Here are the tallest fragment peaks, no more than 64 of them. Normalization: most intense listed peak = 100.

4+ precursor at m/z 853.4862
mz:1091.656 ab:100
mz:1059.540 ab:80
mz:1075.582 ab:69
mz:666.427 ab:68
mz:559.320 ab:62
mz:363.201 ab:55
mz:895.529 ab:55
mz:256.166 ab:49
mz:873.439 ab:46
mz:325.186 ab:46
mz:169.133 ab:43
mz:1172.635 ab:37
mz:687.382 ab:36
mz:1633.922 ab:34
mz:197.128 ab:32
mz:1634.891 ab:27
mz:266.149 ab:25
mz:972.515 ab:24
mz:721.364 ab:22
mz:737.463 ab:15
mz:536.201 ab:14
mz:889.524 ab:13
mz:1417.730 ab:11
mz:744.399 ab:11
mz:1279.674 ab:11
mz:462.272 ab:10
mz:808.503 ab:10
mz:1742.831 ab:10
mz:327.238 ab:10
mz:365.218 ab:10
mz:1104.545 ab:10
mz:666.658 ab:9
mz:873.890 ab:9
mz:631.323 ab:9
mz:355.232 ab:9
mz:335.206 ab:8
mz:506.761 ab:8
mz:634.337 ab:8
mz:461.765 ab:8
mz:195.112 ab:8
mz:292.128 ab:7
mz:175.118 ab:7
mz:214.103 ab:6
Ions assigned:
  175.118 y1
  666.427 y6
  737.463 y7
  808.503 y8
  895.529 y9
  1091.656 y11
  889.524 y18++
  256.166 b3
  355.232 b4
  1075.582 b11
  1172.635 b12
  1633.922 b17
  327.238 a4
  169.133 int(VP-CO)
  195.112 int(PP)
  197.128 int(VP)
  266.149 int(APP)
  325.186 int(PVQ)
  363.201 int(APPP)
  365.218 int(VAPP)
  462.272 int(PPPVA)
  559.320 int(PPPPVA)
Proposed sequence: AAIVPSQTHVAPPPPVAPPPAPVQPVSAAPVVVPR, strong
Formula: C159H256N42O41
Calculated mass: 3409.9238 Da
Matched intensity: 67%
Protein match: Chromosomal replication initiator protein DnaA (dnaA, Q9I7C5)
Position in protein: 88-122
Taxon: Pseudomonas aeruginosa

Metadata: Sample organism: Pseudomonas aeruginosa PAO1. Sample conditions: material: cells; medium: M9 minimal medium; time: 16 h (mid-log phase). The protein sample was treated with trypsin for digestion. Which instrument? Q Exactive.